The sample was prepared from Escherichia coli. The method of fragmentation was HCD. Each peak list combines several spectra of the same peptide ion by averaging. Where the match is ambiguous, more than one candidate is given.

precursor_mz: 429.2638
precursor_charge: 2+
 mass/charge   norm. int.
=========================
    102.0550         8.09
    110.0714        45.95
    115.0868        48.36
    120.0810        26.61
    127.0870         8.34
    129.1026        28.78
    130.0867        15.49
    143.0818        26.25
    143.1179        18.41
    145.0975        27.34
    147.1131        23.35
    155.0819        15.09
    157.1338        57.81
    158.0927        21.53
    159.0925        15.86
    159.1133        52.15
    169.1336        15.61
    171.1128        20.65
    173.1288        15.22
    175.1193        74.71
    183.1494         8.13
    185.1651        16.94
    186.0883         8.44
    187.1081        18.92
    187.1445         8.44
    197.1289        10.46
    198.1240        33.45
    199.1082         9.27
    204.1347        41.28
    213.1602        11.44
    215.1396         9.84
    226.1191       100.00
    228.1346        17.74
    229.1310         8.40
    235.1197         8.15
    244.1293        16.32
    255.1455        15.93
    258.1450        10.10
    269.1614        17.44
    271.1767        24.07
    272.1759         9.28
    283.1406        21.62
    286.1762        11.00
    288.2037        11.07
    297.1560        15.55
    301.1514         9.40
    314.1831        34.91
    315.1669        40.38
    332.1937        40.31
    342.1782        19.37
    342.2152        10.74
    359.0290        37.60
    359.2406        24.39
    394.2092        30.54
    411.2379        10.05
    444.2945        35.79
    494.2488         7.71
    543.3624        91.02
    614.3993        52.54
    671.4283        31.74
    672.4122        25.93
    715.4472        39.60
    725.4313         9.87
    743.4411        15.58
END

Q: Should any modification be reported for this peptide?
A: No, none to report.

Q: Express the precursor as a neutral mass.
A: In daltons, 856.513, from (m/z − 1.00728) × 2.

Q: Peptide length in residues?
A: It has 9 residues.

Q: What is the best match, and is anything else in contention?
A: AATALAALR
Est. probability: 99%

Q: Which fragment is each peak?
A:
- a2, 115.0868
- b2, 143.0818
- y1-NH3, 158.0927
- y1, 175.1193
- b3-H2O, 226.1191
- b3, 244.1293
- y2-NH3, 271.1767
- y2-NH3 iso1, 272.1759
- internal TAL, 286.1762
- y2, 288.2037
- b4-H2O, 297.1560
- b4, 315.1669
- y3-NH3, 342.2152
- y3, 359.2406
- y5, 543.3624
- y6, 614.3993
- y7, 715.4472